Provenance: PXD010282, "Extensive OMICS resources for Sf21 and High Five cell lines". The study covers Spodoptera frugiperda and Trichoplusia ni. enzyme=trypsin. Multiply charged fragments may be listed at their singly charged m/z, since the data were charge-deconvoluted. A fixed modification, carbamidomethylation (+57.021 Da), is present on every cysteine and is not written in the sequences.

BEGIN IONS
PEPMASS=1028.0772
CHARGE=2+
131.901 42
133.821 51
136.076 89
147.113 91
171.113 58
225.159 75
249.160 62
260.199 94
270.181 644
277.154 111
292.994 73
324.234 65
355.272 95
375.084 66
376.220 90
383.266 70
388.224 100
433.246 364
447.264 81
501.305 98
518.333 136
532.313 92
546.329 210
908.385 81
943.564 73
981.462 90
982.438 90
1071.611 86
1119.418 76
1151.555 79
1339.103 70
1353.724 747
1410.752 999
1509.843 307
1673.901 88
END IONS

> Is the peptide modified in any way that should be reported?
No modifications to list.

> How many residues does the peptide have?
19 residues in total.

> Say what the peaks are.
1410.752 -> y13 | 1353.724 -> y12 | 270.181 -> b3 | 433.246 -> int. GVLY | 1509.843 -> y14 | 546.329 -> b5 | 518.333 -> a5 | 277.154 -> int. LY | 355.272 -> y3-H2O | 260.199 -> y2 | 147.113 -> y1 | 136.076 -> Imm-Y | 1071.611 -> y9 | 943.564 -> y8 | 383.266 -> b4 | 249.160 -> int. LY-CO | 171.113 -> b2

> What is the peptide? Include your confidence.
IGVLYVGPGQQDNEVLILK, 99%

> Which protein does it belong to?
Tuberin-like isoform X1 (LOC118263967, A0A9R0ECP8, Spodoptera frugiperda), residues 1579 to 1597 (not unique: other genes encoding it, 2).

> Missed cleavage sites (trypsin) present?
It has none.

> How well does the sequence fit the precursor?
m/z calculated: 1028.0779. Resulting error: -0.7 ppm.

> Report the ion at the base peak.
The peak at m/z 1410.752 is the ion y13, which here means the last 13 residues (GPGQQDNEVLILK), charge 1+.